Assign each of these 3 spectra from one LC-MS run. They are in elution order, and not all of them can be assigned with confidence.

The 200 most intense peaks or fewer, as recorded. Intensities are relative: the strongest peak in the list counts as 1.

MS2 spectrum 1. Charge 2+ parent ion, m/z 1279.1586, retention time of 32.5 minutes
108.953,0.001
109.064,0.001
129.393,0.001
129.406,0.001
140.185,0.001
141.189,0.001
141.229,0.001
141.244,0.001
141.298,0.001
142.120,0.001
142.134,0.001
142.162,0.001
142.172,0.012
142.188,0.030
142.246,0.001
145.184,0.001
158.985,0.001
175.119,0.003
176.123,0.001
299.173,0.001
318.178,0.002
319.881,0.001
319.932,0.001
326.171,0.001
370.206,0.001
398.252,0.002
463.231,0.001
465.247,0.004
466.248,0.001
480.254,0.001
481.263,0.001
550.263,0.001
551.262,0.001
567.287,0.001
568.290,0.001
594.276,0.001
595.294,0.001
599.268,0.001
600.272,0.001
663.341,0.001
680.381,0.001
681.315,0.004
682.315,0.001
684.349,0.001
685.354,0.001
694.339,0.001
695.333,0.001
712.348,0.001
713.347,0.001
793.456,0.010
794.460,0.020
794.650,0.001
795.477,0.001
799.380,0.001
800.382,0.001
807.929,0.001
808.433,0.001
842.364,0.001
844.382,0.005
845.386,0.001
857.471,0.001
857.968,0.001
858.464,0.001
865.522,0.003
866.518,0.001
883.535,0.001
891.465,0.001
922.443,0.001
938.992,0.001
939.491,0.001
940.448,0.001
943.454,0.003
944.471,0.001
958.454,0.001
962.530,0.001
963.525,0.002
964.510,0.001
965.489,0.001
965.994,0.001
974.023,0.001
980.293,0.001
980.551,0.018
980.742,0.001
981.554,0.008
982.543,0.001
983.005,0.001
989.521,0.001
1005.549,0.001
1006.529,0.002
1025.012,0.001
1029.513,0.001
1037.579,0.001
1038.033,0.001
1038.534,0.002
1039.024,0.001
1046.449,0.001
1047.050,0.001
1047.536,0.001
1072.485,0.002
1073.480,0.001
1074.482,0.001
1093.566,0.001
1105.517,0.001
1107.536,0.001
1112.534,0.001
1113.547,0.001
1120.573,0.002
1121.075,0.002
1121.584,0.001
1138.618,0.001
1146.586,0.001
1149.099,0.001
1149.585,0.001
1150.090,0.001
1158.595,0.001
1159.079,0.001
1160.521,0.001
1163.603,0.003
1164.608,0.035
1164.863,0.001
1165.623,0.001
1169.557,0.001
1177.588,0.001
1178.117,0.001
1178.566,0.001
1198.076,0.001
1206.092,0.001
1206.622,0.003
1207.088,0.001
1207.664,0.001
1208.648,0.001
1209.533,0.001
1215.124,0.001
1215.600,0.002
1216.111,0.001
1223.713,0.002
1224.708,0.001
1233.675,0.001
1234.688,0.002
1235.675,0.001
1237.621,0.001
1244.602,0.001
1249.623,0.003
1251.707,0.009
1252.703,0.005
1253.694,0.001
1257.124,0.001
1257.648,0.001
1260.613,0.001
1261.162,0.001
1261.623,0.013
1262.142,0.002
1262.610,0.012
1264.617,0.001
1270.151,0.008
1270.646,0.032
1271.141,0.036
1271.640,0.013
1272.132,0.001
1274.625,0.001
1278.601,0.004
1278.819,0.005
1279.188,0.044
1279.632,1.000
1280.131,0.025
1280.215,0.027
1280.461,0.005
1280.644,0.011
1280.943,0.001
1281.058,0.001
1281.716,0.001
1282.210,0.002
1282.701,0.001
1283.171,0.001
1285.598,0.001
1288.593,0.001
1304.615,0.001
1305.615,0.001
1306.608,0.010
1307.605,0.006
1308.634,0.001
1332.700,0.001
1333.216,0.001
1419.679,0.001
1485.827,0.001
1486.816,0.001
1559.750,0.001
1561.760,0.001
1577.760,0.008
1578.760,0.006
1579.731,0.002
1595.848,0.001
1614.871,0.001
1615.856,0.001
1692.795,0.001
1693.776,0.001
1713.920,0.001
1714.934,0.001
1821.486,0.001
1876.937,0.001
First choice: unidentified

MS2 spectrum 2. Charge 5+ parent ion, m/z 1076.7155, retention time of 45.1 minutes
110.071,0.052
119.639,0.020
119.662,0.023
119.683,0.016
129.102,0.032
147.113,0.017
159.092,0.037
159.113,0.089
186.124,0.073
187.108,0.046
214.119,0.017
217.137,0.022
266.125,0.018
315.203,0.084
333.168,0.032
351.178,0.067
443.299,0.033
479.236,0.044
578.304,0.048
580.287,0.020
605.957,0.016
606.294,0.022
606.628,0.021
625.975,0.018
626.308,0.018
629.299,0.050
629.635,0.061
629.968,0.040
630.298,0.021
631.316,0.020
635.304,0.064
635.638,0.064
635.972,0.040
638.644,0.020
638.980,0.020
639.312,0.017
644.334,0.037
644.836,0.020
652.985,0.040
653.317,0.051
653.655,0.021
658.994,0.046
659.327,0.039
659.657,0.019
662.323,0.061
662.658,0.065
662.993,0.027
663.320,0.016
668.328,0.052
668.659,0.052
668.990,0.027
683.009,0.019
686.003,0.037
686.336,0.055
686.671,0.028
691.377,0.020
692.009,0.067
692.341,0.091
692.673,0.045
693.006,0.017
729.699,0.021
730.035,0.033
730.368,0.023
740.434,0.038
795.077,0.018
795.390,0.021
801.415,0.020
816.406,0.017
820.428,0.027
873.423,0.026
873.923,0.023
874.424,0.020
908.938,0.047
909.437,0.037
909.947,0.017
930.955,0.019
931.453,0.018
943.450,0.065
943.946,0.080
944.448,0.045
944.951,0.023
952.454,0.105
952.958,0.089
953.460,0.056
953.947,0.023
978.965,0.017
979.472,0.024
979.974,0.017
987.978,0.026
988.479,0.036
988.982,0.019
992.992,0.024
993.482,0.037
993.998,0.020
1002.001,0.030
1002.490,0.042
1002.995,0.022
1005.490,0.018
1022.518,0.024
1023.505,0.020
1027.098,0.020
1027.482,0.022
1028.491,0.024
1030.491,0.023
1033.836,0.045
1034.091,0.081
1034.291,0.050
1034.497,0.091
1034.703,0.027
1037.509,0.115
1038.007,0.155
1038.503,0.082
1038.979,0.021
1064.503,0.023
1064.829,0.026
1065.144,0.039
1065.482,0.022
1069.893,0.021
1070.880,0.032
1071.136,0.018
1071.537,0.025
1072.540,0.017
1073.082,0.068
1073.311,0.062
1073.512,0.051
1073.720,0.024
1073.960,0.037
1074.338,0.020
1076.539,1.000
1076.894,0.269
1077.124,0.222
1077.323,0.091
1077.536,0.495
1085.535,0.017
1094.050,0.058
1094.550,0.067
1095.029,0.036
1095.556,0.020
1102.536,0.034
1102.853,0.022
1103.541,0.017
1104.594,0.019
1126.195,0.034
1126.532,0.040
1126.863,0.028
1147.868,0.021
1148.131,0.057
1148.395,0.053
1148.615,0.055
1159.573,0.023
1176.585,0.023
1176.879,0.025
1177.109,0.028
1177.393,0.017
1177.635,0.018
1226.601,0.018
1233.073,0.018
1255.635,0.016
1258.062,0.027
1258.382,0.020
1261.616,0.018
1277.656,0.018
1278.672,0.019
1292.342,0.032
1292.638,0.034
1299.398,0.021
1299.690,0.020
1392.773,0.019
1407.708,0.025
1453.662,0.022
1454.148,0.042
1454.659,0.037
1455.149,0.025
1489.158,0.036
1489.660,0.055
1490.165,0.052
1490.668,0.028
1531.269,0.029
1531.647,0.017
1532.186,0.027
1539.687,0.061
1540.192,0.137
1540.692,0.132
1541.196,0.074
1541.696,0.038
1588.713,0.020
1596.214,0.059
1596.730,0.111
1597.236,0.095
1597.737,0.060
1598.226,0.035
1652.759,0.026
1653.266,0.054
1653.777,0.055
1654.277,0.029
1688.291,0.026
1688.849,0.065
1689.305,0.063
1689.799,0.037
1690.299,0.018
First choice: none found

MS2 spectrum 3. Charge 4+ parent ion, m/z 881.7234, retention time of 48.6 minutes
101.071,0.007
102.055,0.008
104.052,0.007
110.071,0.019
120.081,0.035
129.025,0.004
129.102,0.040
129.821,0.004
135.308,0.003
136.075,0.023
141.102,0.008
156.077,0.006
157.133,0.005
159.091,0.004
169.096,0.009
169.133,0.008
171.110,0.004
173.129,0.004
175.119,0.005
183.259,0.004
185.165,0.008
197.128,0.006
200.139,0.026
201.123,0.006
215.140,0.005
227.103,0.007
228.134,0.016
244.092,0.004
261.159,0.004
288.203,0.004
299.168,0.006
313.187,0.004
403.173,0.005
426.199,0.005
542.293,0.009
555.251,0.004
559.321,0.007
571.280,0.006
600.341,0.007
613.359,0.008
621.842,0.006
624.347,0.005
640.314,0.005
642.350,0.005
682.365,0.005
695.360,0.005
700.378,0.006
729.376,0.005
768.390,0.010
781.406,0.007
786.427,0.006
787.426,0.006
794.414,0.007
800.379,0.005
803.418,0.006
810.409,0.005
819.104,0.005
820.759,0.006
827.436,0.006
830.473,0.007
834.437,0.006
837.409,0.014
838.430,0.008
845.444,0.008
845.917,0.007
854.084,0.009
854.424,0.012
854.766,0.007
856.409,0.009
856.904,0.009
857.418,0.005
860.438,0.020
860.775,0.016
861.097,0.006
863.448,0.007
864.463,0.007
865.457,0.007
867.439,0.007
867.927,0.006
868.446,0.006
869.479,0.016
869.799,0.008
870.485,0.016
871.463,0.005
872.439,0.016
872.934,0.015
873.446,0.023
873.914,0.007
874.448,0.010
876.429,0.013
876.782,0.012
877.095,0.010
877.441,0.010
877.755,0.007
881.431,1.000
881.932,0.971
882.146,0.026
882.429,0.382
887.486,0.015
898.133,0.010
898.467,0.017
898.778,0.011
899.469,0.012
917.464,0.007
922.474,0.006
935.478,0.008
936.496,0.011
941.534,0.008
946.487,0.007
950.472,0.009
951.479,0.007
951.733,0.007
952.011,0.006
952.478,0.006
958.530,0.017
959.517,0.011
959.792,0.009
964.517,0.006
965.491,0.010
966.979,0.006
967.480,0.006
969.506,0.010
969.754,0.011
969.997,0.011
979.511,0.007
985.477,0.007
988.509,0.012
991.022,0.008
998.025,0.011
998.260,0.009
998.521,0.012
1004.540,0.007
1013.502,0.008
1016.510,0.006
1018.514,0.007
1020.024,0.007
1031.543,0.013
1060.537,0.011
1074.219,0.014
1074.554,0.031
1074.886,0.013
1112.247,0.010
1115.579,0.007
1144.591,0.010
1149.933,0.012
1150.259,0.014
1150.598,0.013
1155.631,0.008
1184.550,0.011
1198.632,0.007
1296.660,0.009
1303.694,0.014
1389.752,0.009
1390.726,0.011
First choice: unassigned

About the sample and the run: Biological source: Akkermansia muciniphila ATCC BAA-835. The sample: strain: MucT (ATCC BAA-835); material: cells; medium: basal medium; treatment: vehicle control; time: 12 h. Digestion of the proteins employed trypsin. Instrument and fragmentation method: Orbitrap Exploris 480, HCD.